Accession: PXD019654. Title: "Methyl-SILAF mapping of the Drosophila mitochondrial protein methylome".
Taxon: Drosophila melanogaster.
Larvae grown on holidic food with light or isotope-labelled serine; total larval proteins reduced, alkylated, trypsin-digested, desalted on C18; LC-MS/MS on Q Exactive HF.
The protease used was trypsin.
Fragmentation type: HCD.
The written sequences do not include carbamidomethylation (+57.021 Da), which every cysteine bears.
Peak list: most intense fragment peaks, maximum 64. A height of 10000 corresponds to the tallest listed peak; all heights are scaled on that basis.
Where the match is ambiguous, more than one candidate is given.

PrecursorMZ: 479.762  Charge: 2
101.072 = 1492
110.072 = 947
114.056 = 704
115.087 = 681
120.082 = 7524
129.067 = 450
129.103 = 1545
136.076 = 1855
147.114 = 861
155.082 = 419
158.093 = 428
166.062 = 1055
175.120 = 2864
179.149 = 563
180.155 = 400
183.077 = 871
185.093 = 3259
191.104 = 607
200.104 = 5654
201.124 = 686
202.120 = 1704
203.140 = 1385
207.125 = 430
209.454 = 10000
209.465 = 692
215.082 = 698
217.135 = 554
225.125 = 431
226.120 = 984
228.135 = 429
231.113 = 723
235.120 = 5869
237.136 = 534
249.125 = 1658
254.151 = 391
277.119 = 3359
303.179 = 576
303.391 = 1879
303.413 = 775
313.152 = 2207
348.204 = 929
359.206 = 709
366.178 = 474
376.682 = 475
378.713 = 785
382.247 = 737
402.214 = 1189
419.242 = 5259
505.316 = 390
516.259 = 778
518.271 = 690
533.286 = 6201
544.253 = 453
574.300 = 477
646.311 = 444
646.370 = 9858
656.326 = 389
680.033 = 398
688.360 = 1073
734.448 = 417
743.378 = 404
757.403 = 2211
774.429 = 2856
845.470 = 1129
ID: [Acetyl]-AAQLNPFR
Match confidence: very strong, 99%
Mods: acetylation on the N-terminus
Formula: C43H67N13O12
Theoretical neutral mass: 957.5032 Da
Matched intensity: 51%
Cleavages seen: 6 of 7
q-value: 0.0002
Protein match: Mitochondrial ribosome-associated GTPase 1 (CG17141, Q9VCU5)
Location: 2-9
Precursor neutral mass: 957.509 Da
Residues whose order the peaks leave open: P6-F7
Fragment ions:
101.072 = 1492 (Q immonium)
110.072 = 947 (unassigned)
114.056 = 704 (b1)
115.087 = 681 (unassigned)
120.082 = 7524 (F immonium)
129.067 = 450 (unassigned)
129.103 = 1545 (unassigned)
136.076 = 1855 (unassigned)
147.114 = 861 (unassigned)
155.082 = 419 (unassigned)
158.093 = 428 (y1-NH3)
166.062 = 1055 (unassigned)
175.120 = 2864 (y1)
179.149 = 563 (unassigned)
180.155 = 400 (unassigned)
183.077 = 871 (unassigned)
185.093 = 3259 (b2)
191.104 = 607 (unassigned)
200.104 = 5654 (AQ internal)
201.124 = 686 (unassigned)
202.120 = 1704 (unassigned)
203.140 = 1385 (unassigned)
207.125 = 430 (unassigned)
209.454 = 10000 (unassigned)
209.465 = 692 (unassigned)
215.082 = 698 (unassigned)
217.135 = 554 (unassigned)
225.125 = 431 (unassigned)
226.120 = 984 (unassigned)
228.135 = 429 (LN internal)
231.113 = 723 (unassigned)
235.120 = 5869 (unassigned)
237.136 = 534 (unassigned)
249.125 = 1658 (unassigned)
254.151 = 391 (unassigned)
277.119 = 3359 (unassigned)
303.179 = 576 (unassigned)
303.391 = 1879 (unassigned)
303.413 = 775 (unassigned)
313.152 = 2207 (b3)
348.204 = 929 (unassigned)
359.206 = 709 (unassigned)
366.178 = 474 (unassigned)
376.682 = 475 (unassigned)
378.713 = 785 (unassigned)
382.247 = 737 (unassigned)
402.214 = 1189 (y3-NH3)
419.242 = 5259 (y3)
505.316 = 390 (unassigned)
516.259 = 778 (y4-NH3)
518.271 = 690 (unassigned)
533.286 = 6201 (y4)
544.253 = 453 (unassigned)
574.300 = 477 (unassigned)
646.311 = 444 (unassigned)
646.370 = 9858 (y5)
656.326 = 389 (unassigned)
680.033 = 398 (unassigned)
688.360 = 1073 (unassigned)
734.448 = 417 (unassigned)
743.378 = 404 (unassigned)
757.403 = 2211 (y6-NH3)
774.429 = 2856 (y6)
845.470 = 1129 (y7)